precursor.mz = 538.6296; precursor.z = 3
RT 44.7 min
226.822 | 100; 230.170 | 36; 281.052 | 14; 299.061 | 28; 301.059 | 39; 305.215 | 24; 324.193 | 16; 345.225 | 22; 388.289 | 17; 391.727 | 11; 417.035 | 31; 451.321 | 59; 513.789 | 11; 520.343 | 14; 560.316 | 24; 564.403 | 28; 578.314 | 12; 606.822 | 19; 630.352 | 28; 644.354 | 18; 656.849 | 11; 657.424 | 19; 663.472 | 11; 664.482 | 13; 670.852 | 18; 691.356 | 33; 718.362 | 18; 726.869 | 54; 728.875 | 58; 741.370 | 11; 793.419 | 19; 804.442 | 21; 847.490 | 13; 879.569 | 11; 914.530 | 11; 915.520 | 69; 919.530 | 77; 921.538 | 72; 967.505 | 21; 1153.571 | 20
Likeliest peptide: (tmtpro)-RGEYIMTGQVR
Estimated probability: 0.99
Mods: a TMTpro tag on the N-terminus; Molecular formula: C63[13C]7H117N19[15N]2O20S; Calculated mass: 1612.8680 Da; Precursor error: -0.6 ppm; Share of listed intensity explained: 23%; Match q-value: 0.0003; Protein match: Uncharacterized protein (Bd3553, Q6MHI9); Protein positions: 298-308; Taxon: Bdellovibrio bacteriovorus; Precursor neutral mass: 1612.867 Da
Assigned peaks:
305.215: intact tag
324.193: b3²⁺
560.316: y5
578.314: b7²⁺
606.822: b8²⁺
630.352: b3-NH3
670.852: b9²⁺
691.356: y6
793.419: b4-NH3
804.442: y7
967.505: y8
1153.571: y10

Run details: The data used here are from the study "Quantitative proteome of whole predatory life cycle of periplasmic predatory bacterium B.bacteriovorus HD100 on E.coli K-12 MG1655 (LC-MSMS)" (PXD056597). Species sampled: Bdellovibrio bacteriovorus HD100. Sample conditions: strain: HD100 and K-12 MG1655; material: cell pellet; genotype: wild type; medium: Ca/HEPES buffer. Protease for the digest: trypsin. These spectra were measured on Orbitrap Fusion Lumos.